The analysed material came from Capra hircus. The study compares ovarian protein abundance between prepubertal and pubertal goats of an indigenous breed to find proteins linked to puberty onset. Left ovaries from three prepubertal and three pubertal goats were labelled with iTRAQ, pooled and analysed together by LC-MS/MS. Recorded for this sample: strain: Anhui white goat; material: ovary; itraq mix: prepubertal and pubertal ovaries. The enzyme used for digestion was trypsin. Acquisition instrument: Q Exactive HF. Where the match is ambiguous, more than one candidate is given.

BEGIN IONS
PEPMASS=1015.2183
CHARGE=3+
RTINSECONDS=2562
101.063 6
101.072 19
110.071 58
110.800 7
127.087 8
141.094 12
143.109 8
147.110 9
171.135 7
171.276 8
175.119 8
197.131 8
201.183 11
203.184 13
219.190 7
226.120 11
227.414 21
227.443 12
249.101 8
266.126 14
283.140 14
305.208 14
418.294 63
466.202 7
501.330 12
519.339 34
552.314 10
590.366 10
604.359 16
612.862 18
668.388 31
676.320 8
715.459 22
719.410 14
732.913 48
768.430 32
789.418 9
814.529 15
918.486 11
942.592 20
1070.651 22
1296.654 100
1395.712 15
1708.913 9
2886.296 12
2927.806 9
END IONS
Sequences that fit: {"(+304.21)-ITPVVQQHQEALVPGQPQLNVC(+71.04)NR": "moderate, 70%"}
Neutral mass: 3042.633 Da
What each peak is: 175.119 y(1) | 676.320 y(5) | 789.418 y(6) | 1296.654 y(11) | 1395.712 y(12) | 1708.913 y(15) | 418.294 b(1) | 519.339 b(2) | 715.459 b(4) | 814.529 b(5) | 942.592 b(6) | 1070.651 b(7) | 604.359 b(8)^2 | 668.388 b(9)^2 | 732.913 b(10)^2 | 768.430 b(11)^2 | 501.330 b(2)-H2O | 197.131 int PV | 226.120 int QP | 266.126 int QH | 283.140 int PGQ | 466.202 int HQEA | 552.314 int PVVQQ | 101.072 immonium Q | 110.071 immonium H